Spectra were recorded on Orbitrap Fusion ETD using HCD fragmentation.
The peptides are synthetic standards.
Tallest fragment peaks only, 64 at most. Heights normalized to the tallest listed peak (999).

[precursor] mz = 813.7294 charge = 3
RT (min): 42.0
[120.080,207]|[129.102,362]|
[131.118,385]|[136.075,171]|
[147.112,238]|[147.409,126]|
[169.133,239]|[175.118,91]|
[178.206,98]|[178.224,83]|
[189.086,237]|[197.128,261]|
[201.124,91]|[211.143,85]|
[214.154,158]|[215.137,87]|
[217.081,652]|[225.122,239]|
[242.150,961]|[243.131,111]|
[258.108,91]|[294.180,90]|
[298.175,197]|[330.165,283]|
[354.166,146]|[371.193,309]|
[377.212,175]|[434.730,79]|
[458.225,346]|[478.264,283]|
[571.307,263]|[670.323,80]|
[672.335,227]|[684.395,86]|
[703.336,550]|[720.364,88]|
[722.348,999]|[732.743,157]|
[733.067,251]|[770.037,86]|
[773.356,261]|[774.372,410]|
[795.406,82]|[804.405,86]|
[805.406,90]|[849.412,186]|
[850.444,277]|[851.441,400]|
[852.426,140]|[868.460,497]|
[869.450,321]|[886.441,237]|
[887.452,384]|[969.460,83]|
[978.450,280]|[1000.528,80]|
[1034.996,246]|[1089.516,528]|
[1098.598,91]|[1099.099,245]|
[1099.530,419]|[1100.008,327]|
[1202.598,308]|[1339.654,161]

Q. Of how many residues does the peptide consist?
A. Peptide length = 21 residues.

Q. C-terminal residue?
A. R = arginine.

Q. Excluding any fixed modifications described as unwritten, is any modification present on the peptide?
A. No, there is none to report.

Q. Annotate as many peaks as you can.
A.
* 175.118 = y1
* 214.154 = a2
* 225.122 = b2-NH3
* 242.150 = b2
* 354.166 = b3-NH3
* 371.193 = b3
* 377.212 = y3
* 670.323 = y12^2+
* 703.336 = y6
* 774.372 = y7
* 849.412 = y15^2+
* 869.450 = y8-H2O
* 887.452 = y8
* 978.450 = y17^2+
* 1034.996 = y18^2+
* 1089.516 = y10
* 1099.530 = y19^2+
* 1202.598 = y11
* 1339.654 = y12

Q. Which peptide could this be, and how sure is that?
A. LQELEELNMHLSDIAPNDTTR
Match confidence: confident

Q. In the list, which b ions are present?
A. b2 and b3.

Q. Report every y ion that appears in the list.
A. y1, y3, y6, y7, y8, y10, y11, y12, y15, y17, y18 and y19.

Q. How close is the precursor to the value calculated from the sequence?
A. Theoretical m/z 813.7322; mass error -3.4 ppm.